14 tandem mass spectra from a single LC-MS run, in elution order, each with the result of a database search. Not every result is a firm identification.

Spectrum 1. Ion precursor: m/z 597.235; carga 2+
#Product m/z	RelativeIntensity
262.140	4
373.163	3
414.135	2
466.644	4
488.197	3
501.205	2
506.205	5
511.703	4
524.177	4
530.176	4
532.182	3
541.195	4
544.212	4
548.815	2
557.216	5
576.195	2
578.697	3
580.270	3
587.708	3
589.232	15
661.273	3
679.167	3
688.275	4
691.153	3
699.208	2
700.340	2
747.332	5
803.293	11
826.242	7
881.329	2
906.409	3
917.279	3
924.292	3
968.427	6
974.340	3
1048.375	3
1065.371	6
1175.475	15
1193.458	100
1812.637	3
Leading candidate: IGVVEHDEDK with an iron(III) ion in place of three protons (+52.911 Da); the site is not settled
How sure: 40%
Other possibilities: none found
Fragment ions:
262.14,y2 +DK
506.21,y4 +DE
924.29,y7 +VE[+52.9115]H
688.28,b6
803.29,b7 +D
524.18,b9 2+ +ED
488.20,y4-H2O
532.18,y9-NH3 2+
1193.46,parent

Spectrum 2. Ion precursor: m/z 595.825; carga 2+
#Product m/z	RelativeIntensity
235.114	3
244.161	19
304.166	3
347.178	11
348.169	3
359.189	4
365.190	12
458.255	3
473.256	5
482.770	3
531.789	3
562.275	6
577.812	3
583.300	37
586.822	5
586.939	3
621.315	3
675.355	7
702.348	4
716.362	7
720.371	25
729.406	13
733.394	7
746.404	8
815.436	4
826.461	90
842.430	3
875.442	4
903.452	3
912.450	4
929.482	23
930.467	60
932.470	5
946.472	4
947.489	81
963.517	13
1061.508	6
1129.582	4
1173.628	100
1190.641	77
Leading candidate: QVHPTGLVDPK
How sure: 99%
Other possibilities: none found
Modifications: none
Chemical formula: C53H87N15O16
Protein: fumarate reductase (NADH) (PDIGIT_LOCUS4557, A0A9W4UC20)
Fragment ions:
244.16,y2 +PK
359.19,y3 +D
458.26,y4 +V
729.41,y7 +TGL
826.46,y8 +P
963.52,y9 +H
531.79,y10 2+ +V
365.19,b3 +QVH
733.39,b7
947.49,b9 +VD
473.26,y9-H2O 2+
347.18,b3-H2O
348.17,b3-NH3
716.36,b7-NH3
815.44,b8-NH3
929.48,b9-H2O
930.47,b9-NH3
586.82,parent-H2O 2+
1190.64,parent
583.30,PTGLVD internal

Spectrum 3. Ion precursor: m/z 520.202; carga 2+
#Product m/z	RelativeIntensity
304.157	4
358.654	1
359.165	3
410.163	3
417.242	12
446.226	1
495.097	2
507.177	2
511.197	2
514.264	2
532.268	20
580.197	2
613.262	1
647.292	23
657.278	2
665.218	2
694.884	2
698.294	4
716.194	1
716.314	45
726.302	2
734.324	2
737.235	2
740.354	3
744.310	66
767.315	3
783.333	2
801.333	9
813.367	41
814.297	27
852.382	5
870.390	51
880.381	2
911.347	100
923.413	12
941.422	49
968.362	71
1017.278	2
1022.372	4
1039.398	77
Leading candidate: AGPS[+79.9663]DDIER
How sure: 99%
Other possibilities: none found
Modifications: phosphorylation on S4
Chemical formula: C38H63N12O20P
Protein: Plasma membrane ATPase (PDIGIT_LOCUS4221, A0A9W4U9B9)
Fragment ions:
304.16,y2 +ER
417.24,y3 +I
532.27,y4 +D
647.29,y5 +D
814.30,y6 +S[+79.9663]
911.35,y7 +P
968.36,y8 +G
514.26,y4-H2O
716.31,y6-H3PO4
358.65,y6-H3PO4 2+
813.37,y7-H3PO4
870.39,y8-H3PO4
410.16,b5-H3PO4
767.32,b8-H3PO4
511.20,parent-H2O 2+
1039.40,parent
737.24,PS[+79.9663]DDIE internal

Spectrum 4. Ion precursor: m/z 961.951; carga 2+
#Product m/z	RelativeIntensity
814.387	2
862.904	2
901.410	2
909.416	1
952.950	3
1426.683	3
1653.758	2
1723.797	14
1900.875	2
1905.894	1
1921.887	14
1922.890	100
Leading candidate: QAPAEPSQAAASPSEADAPK
How sure: 60%
Other possibilities: none found
Fragment ions:
814.39,y8
901.41,y9 +S
1426.68,y15
1723.80,y18 +PAE
952.95,parent-H2O 2+

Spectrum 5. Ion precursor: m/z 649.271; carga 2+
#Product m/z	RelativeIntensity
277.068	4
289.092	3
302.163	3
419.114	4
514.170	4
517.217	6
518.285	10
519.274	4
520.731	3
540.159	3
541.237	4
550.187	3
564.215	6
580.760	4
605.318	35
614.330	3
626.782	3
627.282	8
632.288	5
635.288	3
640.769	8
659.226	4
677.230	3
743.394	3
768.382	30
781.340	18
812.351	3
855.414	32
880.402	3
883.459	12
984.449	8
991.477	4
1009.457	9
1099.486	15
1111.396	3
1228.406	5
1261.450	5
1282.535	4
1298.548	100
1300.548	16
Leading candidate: C[+57.0215]QEVFDGTGER
How sure: 45%
Other possibilities: none found
Fragment ions:
781.34,y7
880.40,y8 +V
1009.46,y9 +E
289.09,b2 +C[+57.0215]Q
517.22,b4 +EV
640.77,parent-NH3 2+

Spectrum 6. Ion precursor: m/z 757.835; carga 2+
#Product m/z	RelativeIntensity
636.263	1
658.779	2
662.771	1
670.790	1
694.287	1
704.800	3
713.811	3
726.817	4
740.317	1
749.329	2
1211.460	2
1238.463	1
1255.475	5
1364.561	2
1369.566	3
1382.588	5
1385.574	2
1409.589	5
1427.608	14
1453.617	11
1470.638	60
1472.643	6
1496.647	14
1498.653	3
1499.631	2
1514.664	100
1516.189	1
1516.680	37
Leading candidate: unassigned

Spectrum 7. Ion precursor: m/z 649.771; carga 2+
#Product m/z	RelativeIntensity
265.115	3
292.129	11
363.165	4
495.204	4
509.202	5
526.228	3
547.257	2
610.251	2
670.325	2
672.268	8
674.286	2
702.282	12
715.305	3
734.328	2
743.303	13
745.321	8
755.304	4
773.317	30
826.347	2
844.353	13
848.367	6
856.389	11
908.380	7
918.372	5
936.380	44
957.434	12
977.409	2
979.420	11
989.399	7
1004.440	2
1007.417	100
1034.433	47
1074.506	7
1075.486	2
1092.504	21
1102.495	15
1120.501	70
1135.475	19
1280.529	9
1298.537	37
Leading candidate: YTGENHAYALC[+57.0215]
How sure: 99%
Other possibilities: none found
Modifications: carbamidomethylation on C11
Chemical formula: C56H79N15O19S
Protein: 40S ribosomal protein S21 (PDIGIT_LOCUS8004, A0A9W4UFA6)
Fragment ions:
292.13,y2 +LC[+57.0215]
363.17,y3 +A
526.23,y4 +Y
734.33,y6 +HA
848.37,y7 +N
977.41,y8 +E
1034.43,y9 +G
1135.48,y10 +T
265.12,b2 +YT
702.28,b6
773.32,b7 +A
936.38,b8 +Y
1007.42,b9 +A
1120.50,b10 +L
509.20,y9-NH3 2+
755.30,b7-H2O
918.37,b8-H2O
989.40,b9-H2O
495.20,b9-H2O 2+
1102.50,b10-H2O
674.29,a6
745.32,a7
908.38,a8
979.42,a9
1092.50,a10
1298.54,parent

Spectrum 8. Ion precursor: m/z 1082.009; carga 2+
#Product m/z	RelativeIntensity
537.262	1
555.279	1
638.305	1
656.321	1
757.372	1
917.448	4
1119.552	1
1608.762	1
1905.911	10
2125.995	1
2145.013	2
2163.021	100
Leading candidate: EQPTVTTGTETTPADTTSTPK
How sure: 90%
Other possibilities: none found
Modifications: none
Chemical formula: C89H147N23O39
Protein: AMP-activated protein kinase glycogen-binding domain-containing protein (PDIGIT_LOCUS15635, A0A9W4USU9)
Fragment ions:
917.45,y9
1119.55,y11 +TT
1608.76,y16
1905.91,y19 +PTV
555.28,b5
656.32,b6 +T
757.37,b7 +T
537.26,b5-H2O
638.31,b6-H2O
2163.02,parent

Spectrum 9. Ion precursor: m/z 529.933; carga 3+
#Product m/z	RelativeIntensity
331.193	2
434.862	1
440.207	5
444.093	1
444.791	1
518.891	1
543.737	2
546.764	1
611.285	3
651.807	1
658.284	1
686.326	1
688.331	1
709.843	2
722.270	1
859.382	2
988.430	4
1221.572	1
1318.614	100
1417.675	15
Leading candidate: GLVPESYRPEEPSK
How sure: 90%
Other possibilities: none found
Modifications: none
Chemical formula: C70H110N18O24
Protein: Mitochondrial intermembrane space import and assembly protein 40 (PDIGIT_LOCUS7166, A0A9W4UG68)
Fragment ions:
331.19,y3 +PSK
686.33,y6 +PEE
546.76,y9 2+ +SYR
1221.57,y10 +E
611.29,y10 2+
1318.61,y11 +P
440.21,y11 3+
1417.68,y12 +V

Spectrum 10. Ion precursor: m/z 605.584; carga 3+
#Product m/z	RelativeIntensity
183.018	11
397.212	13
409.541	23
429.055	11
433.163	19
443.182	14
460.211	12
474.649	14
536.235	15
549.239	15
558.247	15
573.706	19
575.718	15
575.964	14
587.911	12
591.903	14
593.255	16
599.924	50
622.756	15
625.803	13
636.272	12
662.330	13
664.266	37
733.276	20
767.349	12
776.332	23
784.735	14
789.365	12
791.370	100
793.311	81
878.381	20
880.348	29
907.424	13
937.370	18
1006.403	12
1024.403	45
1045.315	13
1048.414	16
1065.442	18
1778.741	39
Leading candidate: YRNDLESGSEEFTHM
How sure: 99%
Other possibilities: none found
Modifications: none
Chemical formula: C76H111N21O29S
Protein: Chitin synthase (PDIGIT_LOCUS3280, A0A9W4U8R6)
Fragment ions:
664.27,y5
793.31,y6 +E
880.35,y7 +S
937.37,y8 +G
1024.40,y9 +S
549.24,b4
662.33,b5 +L
791.37,b6 +E
1006.40,y9-H2O
599.92,parent-NH3 3+

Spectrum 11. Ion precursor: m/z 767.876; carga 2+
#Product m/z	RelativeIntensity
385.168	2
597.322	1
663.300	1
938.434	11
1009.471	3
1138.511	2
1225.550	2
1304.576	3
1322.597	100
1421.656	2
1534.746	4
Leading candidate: IVPSEAPTFSEAMR
How sure: 90%
Other possibilities: none found
Modifications: none
Chemical formula: C67H107N17O22S
Protein: Enolase (PDIGIT_LOCUS14994, A0A9W4XRQ3)
Fragment ions:
938.43,y8
1009.47,y9 +A
1138.51,y10 +E
1225.55,y11 +S
1322.60,y12 +P
1421.66,y13 +V
597.32,b6
1304.58,y12-H2O
1534.75,parent
385.17,PSEA internal

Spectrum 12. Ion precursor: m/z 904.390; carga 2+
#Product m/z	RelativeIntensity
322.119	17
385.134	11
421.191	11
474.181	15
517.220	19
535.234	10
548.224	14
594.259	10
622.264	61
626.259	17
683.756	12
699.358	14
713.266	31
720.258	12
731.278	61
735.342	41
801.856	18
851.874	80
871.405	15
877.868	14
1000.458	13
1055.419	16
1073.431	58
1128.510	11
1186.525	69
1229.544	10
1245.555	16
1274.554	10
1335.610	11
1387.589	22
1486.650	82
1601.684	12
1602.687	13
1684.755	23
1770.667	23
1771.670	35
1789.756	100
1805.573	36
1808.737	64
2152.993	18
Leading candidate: AASDEAGEGDGLLSNVDTS
How sure: 90%
Other possibilities: none found
Modifications: none
Chemical formula: C71H114N20O35
Protein: 26S proteasome regulatory subunit RPN2 (PDIGIT_LOCUS9031, A0A9W4XLF8)
Fragment ions:
322.12,y3 +DTS
421.19,y4 +V
535.23,y5 +N
622.26,y6 +S
735.34,y7 +L
474.18,b5
731.28,b8 +AGE
1073.43,b12
1186.53,b13 +L
1387.59,b15 +SN
1486.65,b16 +V
1601.68,b17 +D
517.22,y5-H2O
1245.56,y13-H2O
713.27,b8-H2O
1055.42,b12-H2O
1602.69,b17 isotope

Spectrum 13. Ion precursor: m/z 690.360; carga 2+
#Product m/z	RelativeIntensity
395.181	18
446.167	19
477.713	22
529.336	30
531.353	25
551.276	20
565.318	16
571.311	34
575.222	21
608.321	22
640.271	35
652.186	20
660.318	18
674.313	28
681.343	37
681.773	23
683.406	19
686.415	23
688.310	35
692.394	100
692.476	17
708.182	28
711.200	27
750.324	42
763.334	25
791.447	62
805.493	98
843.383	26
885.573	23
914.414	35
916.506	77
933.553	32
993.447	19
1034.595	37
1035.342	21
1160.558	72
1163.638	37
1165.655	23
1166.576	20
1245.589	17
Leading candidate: TDETQLYAALVR
How sure: 99%
Other possibilities: none found
Modifications: none
Chemical formula: C60H98N16O21
Protein: Eukaryotic translation initiation factor 3 subunit C (NIP1, A0A9W4XYQ9)
Fragment ions:
529.34,y5
805.49,y7 +LY
933.55,y8 +Q
1034.60,y9 +T
1163.64,y10 +E
575.22,b5
688.31,b6 +L
993.45,b9 +YAA
660.32,a6
681.34,parent-H2O 2+

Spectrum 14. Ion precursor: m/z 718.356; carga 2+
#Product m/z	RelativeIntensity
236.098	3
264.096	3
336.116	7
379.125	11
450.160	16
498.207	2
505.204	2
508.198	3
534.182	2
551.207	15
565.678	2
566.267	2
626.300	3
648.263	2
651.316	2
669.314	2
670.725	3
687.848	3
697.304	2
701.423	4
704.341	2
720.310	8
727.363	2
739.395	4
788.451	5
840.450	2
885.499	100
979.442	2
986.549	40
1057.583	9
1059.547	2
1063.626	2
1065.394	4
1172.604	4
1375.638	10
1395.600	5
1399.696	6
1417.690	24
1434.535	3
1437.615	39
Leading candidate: [+43.0058]-GYDATPSGLAEALK
How sure: 40%
Other possibilities: none found
Fragment ions:
701.42,y7
788.45,y8 +S
885.50,y9 +P
986.55,y10 +T
1057.58,y11 +A
1172.60,y12 +D
264.10,b2 +[+43.0058]-GY
379.13,b3 +D
450.16,b4 +A
551.21,b5 +T
648.26,b6 +P

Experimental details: organism=Periconia digitata. Recorded for this sample: strain: Y3 (CNCM I-4278); material: mycelium. The peptides come from proteins digested with trypsin. Data acquired on timsTOF Pro.